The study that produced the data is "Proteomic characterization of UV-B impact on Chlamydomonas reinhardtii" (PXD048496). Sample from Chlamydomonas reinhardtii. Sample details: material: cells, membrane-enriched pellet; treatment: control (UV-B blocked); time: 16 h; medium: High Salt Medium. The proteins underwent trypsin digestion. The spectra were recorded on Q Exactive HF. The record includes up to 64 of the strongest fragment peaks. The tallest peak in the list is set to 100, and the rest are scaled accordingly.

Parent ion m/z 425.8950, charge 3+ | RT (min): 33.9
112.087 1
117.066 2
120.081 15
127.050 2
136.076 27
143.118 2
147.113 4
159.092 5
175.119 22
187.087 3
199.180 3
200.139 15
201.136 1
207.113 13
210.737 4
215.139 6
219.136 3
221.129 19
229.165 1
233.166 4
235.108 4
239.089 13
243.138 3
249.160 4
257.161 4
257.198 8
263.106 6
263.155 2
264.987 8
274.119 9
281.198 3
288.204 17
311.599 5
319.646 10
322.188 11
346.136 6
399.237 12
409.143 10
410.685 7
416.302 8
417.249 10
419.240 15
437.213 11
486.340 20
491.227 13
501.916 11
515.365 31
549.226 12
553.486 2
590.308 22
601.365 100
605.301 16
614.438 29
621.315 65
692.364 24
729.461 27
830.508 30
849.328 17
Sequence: GSDWTDVVLRK
Estimated probability: 0.99
Formula: C56H90N16O18; Calculated monoisotopic mass: 1274.6619 Da; Bond coverage: 6 of 10; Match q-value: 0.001; Species: Chlamydomonas reinhardtii; Order not fixed by the main ion series: G1-W4, L9-R10
Labelled peaks:
515.365 → y4
830.508 → y7
614.438 → y5
729.461 → y6
200.139 → y3-NH3++
416.302 → y3
159.092 → Imm-W
147.113 → y1
127.050 → b2-H2O
117.066 → a2
112.087 → Imm-R-NH3